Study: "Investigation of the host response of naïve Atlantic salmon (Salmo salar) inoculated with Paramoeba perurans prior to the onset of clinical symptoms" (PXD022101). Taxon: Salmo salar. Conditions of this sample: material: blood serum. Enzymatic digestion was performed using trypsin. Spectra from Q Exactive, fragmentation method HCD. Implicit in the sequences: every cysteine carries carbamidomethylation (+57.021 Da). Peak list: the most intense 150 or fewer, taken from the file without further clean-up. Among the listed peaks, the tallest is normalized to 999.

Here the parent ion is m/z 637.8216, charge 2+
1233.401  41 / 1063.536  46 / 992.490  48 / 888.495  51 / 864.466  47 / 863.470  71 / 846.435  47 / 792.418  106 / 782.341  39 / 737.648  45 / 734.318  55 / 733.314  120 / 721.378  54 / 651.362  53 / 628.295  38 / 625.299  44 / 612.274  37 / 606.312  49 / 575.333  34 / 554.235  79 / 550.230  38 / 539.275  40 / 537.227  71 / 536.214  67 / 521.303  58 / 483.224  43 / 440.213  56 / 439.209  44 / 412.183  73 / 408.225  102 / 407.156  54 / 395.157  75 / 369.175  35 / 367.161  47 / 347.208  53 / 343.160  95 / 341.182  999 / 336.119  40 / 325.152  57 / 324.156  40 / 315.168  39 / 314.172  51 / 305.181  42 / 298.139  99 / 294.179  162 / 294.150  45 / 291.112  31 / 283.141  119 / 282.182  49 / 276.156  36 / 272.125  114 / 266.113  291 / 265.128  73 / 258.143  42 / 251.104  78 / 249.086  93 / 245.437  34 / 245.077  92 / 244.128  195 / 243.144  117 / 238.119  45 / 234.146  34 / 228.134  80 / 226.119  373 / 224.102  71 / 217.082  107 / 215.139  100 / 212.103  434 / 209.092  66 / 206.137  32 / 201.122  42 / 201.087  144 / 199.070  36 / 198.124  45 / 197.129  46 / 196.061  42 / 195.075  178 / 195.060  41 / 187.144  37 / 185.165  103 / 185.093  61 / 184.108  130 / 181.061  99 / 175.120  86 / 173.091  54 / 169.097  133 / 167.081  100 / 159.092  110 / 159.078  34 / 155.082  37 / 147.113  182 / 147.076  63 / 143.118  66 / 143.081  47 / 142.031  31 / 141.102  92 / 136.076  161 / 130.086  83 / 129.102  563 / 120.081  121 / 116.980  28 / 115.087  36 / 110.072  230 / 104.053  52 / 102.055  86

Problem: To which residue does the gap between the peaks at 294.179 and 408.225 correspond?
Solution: A residue mass of 114.043, that of asparagine (N), matches the observed gap of 114.046.

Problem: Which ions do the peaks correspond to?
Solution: 294.179 is y2 +KF | 408.225 is y3 +N | 521.303 is y4 +I | 721.378 is y6 +AE | 792.418 is y7 +A | 863.470 is y8 +A | 992.490 is y9 +E | 1063.536 is y10 +A | 212.103 is b2 +NP | 283.141 is b3 +A | 412.183 is b4 +E | 483.224 is b5 +A | 625.299 is b7 +AA | 846.435 is y8-NH3 | 195.075 is b2-NH3 | 265.128 is b3-H2O | 266.113 is b3-NH3 | 395.157 is b4-NH3 | 537.227 is b6-NH3 | 184.108 is a2 | 272.125 is int AEA | 298.139 is int PAE | 314.172 is int AEI | 343.160 is int AEAA | 369.175 is int PAEA | 440.213 is int PAEAA | 102.055 is imm. E | 120.081 is imm. F | 864.466 is y8 isotope

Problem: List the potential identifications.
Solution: NPAEAAAEINKF - almost certain, 99%

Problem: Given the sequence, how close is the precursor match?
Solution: Error -1.3 ppm vs. calculated m/z 637.8224.